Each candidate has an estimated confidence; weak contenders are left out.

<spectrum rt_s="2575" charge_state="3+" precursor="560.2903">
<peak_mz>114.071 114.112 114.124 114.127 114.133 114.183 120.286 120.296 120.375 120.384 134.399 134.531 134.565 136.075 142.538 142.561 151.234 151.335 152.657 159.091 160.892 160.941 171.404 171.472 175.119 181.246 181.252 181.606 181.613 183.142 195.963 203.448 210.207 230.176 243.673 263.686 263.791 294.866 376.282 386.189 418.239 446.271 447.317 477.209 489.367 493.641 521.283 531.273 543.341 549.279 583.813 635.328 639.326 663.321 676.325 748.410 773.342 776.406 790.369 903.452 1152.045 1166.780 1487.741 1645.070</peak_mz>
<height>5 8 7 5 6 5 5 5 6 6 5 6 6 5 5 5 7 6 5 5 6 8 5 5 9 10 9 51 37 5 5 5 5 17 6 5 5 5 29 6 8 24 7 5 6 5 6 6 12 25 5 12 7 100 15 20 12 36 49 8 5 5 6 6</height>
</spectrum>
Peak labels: [(663.321, "b4"), (790.369, "y7"), (776.406, "b5"), (549.279, "b3"), (446.271, "y4"), (748.410, "a5"), (676.325, "y6"), (773.342, "y7-NH3"), (175.119, "y1"), (903.452, "y8"), (418.239, "b2"), (521.283, "a3")]
Peptide: (tmt)-MGMNIINDDITGR (prob. 0.99)
Modifications: a TMT 6/10/11-plex tag on the N-terminus
Molecular formula: C66[13C]4H120N19[15N]O23S2
Error: +6.5 ppm
From protein: Protein/nucleic acid deglycase HchA (hchA, Q8XB78)
Precursor neutral mass: 1677.849 Da

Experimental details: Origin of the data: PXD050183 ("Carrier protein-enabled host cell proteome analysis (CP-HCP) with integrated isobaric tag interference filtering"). The analysed material came from Escherichia coli. Experimental condition: strain: DH5-alpha; material: cell lysate digest; medium: LB broth. Digestion was done with trypsin. Fragment spectra were generated by HCD and measured on Orbitrap Fusion.